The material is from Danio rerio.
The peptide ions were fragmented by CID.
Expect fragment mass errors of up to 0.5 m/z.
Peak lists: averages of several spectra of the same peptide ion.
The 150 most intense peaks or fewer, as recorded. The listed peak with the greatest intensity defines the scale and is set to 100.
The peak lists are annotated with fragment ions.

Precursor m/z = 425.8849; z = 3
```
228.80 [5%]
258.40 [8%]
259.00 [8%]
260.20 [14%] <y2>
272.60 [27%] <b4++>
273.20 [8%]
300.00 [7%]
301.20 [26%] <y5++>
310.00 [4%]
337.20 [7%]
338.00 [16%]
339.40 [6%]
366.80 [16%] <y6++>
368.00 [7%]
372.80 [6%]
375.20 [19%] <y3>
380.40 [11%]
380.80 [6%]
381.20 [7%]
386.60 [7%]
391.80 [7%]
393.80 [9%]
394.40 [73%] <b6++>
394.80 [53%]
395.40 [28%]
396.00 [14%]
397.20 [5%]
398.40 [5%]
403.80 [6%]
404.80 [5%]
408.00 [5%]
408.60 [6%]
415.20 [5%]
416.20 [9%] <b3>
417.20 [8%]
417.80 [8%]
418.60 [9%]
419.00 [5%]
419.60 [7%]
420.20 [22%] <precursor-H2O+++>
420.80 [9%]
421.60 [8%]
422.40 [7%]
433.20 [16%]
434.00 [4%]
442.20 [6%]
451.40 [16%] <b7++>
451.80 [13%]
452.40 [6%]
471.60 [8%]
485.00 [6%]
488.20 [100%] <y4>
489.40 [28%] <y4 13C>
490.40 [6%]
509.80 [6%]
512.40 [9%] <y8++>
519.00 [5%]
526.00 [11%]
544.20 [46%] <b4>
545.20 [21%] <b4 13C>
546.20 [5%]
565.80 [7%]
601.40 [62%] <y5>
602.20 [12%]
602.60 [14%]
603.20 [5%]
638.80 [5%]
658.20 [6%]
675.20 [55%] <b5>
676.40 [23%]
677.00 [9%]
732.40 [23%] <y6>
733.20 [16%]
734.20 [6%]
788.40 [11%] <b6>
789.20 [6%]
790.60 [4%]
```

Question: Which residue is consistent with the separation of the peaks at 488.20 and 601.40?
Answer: Measured gap 113.20 versus residue mass 113.08: a match to leucine or isoleucine (L/I).

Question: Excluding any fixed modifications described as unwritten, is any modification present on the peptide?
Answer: None to report.

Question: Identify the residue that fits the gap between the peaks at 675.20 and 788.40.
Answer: gap=113.20; residue=leucine or isoleucine (L/I); residue mass=113.08

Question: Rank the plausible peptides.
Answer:
  HDYQMLLDIK | 99%